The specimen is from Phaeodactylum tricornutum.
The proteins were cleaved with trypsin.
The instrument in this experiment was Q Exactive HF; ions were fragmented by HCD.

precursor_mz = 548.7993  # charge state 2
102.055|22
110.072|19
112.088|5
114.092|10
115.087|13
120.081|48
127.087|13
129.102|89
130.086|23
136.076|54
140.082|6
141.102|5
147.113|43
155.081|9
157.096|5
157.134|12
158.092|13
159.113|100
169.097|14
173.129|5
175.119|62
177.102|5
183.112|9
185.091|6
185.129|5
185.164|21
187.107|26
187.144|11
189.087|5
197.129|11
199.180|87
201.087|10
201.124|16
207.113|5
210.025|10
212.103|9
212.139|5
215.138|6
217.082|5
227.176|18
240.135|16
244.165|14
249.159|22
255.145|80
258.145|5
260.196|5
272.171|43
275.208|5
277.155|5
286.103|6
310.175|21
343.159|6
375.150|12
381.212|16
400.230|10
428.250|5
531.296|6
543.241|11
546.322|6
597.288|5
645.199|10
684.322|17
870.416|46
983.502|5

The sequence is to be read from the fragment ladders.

The neutral mass of the precursor (m/z 548.7993, 2+) is 1095.584 Da.

Reading from the C-terminal end, the y series starts at water plus a proton (19.018):
y1 147.113: +128.095 = K
y2 310.175: +163.062 = Y
y3 381.212: +71.037 = A
y5 597.288: +216.076 = a gap that could be D + T, or E + S
y6 684.322: +87.034 = S
y(n) 870.416: +186.094 = a gap that could be W, or S + V
y(n) 983.502: +113.086 = L/I
Last y ion to MH+: 113.09 = L/I

Together the steps give LL(186.094 Da)S(216.076 Da)AYK, with each open stretch written as its mass. Mass does not tell L from I, so L stands for either.

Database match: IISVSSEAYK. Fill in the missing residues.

SV accounts for the 186.094 gap (calc. 186.100).
SE accounts for the 216.076 gap (calc. 216.075).
Whole peptide: calculated 1095.581 Da, measured 1095.584.

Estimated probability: 0.99
Annotation:
immonium E 102.055
y1-18 129.102
y1-17 130.086
immonium Y 136.076
y1 147.113
a2 199.180
b2 227.176
y2 310.175
SSEA internal 375.150
y3 381.212
y5 597.288
y6 684.322
y8 870.416
y9 983.502